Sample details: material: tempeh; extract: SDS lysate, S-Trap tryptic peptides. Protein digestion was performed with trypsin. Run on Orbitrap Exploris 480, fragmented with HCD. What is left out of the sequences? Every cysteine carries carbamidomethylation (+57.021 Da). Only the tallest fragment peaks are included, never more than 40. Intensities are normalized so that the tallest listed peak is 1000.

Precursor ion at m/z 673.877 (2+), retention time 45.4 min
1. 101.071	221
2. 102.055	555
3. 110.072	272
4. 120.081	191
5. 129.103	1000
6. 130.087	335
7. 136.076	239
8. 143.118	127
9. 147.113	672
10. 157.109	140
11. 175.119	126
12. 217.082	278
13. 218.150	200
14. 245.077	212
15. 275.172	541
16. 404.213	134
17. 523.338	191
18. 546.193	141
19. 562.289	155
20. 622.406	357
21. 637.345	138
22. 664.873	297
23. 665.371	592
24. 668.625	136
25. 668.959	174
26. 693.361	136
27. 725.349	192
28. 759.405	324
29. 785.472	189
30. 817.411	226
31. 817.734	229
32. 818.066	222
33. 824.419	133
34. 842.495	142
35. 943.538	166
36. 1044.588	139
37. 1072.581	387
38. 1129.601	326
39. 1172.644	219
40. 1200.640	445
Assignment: RGPLVVYGTEGAK (0.99)
PTMs: none | Chemical formula: C60H99N17O18 | Calculated monoisotopic mass: 1345.7354 Da | Share of listed intensity explained: 70% | Cleavages seen: 8 of 12 | Residues the ladder does not order: R1-V5
Peak identities: 102.055 is E immonium, 129.103 is y1-H2O, 130.087 is y1-NH3, 136.076 is Y immonium, 147.113 is y1, 218.150 is y2, 275.172 is y3, 404.213 is y4, 523.338 is b5, 562.289 is y6, 622.406 is b6, 664.873 is p-H2O++, 665.371 is p-NH3++, 725.349 is y7, 785.472 is b7, 824.419 is y8, 842.495 is b8, 943.538 is b9, 1044.588 is a10, 1072.581 is b10, 1129.601 is b11, 1172.644 is y12-H2O, 1200.640 is b12